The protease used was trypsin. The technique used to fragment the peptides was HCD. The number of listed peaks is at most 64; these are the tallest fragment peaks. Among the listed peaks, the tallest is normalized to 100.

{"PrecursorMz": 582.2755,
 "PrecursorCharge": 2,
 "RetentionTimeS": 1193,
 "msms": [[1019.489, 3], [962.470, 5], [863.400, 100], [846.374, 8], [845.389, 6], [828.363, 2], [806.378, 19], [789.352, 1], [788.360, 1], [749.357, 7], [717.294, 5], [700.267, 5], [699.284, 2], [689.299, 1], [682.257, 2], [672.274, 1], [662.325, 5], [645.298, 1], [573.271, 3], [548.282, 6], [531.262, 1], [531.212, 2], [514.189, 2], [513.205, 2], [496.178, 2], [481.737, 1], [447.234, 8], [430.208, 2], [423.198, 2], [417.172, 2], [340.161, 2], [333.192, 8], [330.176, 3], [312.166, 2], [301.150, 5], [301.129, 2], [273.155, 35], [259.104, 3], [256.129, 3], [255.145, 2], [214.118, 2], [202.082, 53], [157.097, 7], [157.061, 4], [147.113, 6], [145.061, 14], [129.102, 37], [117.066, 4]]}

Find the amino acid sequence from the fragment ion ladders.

Neutral precursor mass: 1162.536 Da, from m/z 582.2755 at charge 2+.

y ladder from the C-terminus, baseline water + proton = 19.018:
y1 147.113: +128.095 = K
y2 333.192: +186.079 = W
y3 447.234: +114.042 = N
y4 548.282: +101.048 = T
y5 662.325: +114.043 = N
y6 749.357: +87.032 = S
y7 806.378: +57.021 = G
y8 863.400: +57.022 = G
y9 962.470: +99.070 = V
y10 1019.489: +57.019 = G
Mass difference, last y ion to MH+: 144.05 = possibly G + S (order not shown)

b ladder from the N-terminus, baseline proton = 1.007:
b2 145.061: +144.054 = possibly G + S (order not shown)
b3 202.082: +57.021 = G
b4 301.150: +99.068 = V

From these steps alone: (144.054 Da)GVGGSNTNWK.

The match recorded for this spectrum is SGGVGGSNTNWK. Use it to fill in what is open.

The gap of 144.054 is SG, calculated 144.053.
Whole peptide: calculated 1162.537 Da, measured 1162.536.

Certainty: 0.99
Marked peaks: a2 117.066 | y1-H2O 129.102 | b2 145.061 | y1 147.113 | GV internal 157.097 | b3 202.082 | GGV internal 214.118 | GSN internal 259.104 | a4 273.155 | NW internal 301.129 | b4 301.150 | y2 333.192 | b5-H2O 340.161 | SNTN internal 417.172 | y8-H2O 2+ 423.198 | y3-NH3 430.208 | y3 447.234 | y9 2+ 481.737 | y4 548.282 | prec-H2O 2+ 573.271 | y5-NH3 645.298 | y5 662.325 | y6 749.357 | y7-H2O 788.360 | y7-NH3 789.352 | y7 806.378 | y8-H2O 845.389 | y8-NH3 846.374 | y8 863.400 | y9 962.470 | y10 1019.489